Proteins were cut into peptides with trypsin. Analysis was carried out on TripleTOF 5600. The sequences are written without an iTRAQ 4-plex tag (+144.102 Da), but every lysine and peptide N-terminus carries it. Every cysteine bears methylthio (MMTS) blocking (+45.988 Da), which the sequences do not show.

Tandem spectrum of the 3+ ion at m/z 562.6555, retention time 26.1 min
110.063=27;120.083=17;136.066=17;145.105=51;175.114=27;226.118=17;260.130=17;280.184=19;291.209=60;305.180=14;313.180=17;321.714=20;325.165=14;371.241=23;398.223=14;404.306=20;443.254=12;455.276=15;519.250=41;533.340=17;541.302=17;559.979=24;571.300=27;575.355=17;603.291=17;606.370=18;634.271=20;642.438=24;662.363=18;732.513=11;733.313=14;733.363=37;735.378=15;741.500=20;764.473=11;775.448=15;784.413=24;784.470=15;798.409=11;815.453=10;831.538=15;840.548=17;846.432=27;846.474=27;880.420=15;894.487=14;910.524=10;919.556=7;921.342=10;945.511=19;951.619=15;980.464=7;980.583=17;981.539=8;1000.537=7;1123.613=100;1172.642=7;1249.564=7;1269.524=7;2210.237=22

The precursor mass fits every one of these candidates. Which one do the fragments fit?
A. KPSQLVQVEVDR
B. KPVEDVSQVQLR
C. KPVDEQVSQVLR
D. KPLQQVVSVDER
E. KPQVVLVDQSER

The answer is E. b and y ions matched in the spectrum: 1 for A, 1 for B, 1 for C, 1 for D and 10 for E.

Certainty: high
Peaks accounted for: 260.130: y_4²⁺; 321.714: b_3²⁺; 371.241: b_4²⁺; 519.250: y_4; 575.355: b_8-H2O²⁺; 634.271: y_5; 741.500: b_4; 840.548: b_5; 846.432: y_7; 945.511: y_8; 1172.642: y_10